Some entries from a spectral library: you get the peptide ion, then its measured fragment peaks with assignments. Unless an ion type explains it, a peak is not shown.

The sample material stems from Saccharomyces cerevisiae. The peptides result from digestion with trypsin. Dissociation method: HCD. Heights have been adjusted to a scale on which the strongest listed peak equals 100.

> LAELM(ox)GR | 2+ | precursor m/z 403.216
102.055 / 9.5% <Imm-E>
112.087 / 5.4% <Imm-R-NH3>
157.134 / 100.0% <a2>
158.094 / 11.8% <y1-NH3>
175.120 / 20.4% <y1>
185.130 / 46.6% <b2>
232.143 / 14.0% <y2>
314.174 / 4.6% <b3>
315.180 / 8.1% <y3-CH4SO>
379.179 / 16.3% <y3>
428.264 / 28.2% <y4-CH4SO>
492.263 / 25.3% <y4>
557.306 / 94.0% <y5-CH4SO>
621.307 / 59.4% <y5>
628.345 / 77.8% <y6-CH4SO>
692.343 / 56.4% <y6>
ID confidence: confident, 99%